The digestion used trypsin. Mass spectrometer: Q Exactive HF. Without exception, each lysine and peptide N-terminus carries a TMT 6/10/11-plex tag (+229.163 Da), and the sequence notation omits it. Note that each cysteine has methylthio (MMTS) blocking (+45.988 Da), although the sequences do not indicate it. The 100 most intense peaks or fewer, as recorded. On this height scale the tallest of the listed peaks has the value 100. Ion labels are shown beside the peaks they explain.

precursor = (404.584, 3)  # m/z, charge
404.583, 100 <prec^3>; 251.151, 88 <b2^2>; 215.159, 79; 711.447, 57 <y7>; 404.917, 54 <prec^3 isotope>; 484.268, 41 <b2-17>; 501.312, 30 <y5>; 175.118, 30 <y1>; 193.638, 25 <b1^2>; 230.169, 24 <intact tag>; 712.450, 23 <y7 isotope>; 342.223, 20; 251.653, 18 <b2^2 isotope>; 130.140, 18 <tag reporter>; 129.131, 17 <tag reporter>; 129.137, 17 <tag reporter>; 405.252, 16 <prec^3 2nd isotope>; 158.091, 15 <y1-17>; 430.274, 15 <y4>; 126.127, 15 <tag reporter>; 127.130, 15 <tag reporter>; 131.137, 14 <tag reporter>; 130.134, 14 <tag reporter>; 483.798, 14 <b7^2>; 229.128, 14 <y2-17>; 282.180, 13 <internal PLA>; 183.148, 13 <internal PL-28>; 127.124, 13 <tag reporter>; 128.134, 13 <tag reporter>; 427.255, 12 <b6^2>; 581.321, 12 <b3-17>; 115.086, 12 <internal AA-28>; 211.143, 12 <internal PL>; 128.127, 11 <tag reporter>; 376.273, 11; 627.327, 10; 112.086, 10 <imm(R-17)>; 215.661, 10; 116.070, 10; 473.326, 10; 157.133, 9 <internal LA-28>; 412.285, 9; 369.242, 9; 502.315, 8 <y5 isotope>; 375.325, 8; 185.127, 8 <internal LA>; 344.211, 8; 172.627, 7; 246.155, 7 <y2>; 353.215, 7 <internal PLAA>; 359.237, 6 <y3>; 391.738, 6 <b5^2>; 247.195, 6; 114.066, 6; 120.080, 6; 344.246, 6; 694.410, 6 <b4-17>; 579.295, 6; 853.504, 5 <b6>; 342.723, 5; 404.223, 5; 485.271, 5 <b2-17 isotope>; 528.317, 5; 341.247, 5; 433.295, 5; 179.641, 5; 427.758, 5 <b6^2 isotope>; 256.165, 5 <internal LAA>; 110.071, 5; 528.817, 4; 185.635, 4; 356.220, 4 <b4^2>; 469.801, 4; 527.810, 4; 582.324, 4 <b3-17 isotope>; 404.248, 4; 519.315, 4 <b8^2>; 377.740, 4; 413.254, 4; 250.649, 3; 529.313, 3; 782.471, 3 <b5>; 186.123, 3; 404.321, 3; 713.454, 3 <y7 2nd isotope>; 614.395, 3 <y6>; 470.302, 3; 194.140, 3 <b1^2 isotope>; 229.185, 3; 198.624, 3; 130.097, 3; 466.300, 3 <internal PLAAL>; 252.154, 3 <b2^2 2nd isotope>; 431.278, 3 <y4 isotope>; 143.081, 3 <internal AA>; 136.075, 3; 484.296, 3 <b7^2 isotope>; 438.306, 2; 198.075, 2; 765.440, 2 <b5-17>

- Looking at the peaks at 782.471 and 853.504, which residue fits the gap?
  The residue mass of alanine (A) is 71.037, which matches the gap of 71.033.

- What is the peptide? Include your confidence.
  RDPLAALAR
Confidence in the match: secure, 99%

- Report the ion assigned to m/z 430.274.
  At m/z 430.274: y4, corresponding to the last 4 residues (ALAR), charge 1+.